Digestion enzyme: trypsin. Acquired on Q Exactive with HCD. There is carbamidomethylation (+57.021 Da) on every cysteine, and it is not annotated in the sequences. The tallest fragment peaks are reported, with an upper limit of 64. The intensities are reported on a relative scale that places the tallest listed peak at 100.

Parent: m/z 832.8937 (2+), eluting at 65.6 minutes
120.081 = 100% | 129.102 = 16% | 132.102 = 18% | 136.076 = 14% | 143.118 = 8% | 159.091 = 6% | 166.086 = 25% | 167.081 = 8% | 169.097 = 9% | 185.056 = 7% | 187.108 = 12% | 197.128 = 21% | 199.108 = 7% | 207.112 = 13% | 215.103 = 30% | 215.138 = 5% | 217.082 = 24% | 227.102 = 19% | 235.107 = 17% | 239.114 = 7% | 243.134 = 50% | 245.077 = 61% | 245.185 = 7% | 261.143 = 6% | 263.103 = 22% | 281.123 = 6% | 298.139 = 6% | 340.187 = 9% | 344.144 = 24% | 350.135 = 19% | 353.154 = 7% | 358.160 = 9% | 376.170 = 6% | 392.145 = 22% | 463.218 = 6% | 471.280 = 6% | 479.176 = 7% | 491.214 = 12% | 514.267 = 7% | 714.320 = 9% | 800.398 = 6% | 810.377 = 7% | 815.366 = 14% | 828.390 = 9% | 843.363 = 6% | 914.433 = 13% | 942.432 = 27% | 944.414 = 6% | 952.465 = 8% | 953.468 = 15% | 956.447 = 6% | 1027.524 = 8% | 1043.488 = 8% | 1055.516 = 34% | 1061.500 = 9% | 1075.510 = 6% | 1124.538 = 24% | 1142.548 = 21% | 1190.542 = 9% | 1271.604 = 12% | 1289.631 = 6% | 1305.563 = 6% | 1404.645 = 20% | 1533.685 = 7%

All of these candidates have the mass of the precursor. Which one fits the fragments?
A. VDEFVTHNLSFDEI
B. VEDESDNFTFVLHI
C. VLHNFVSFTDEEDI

A
The counts of b and y ions that match are 13 for A, 3 for B and 4 for C.

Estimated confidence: secure, 99%
Fragment assignments:
imm F: 120.081
internal DE: 245.077
y2-H2O: 243.134
b9: 1055.516
b2: 215.103
b8: 942.432
b3: 344.144
internal DE-CO: 217.082
b10-H2O: 1124.538
internal DEF: 392.145
internal FD: 263.103
b10: 1142.548
b12: 1404.645
internal SFD: 350.135
y1: 132.102
internal SF: 235.107
internal SF-CO: 207.112
a8: 914.433
b4: 491.214
a2: 187.108
b11-H2O: 1271.604
b7: 828.390
y3-H2O: 358.160
a9: 1027.524
b7-H2O: 810.377
b13: 1533.685
internal SFDE: 479.176
internal THN: 353.154
internal TH: 239.114
y3: 376.170
y2: 261.143
a4: 463.218
y9: 1075.510
a7: 800.398
y8-H2O: 956.447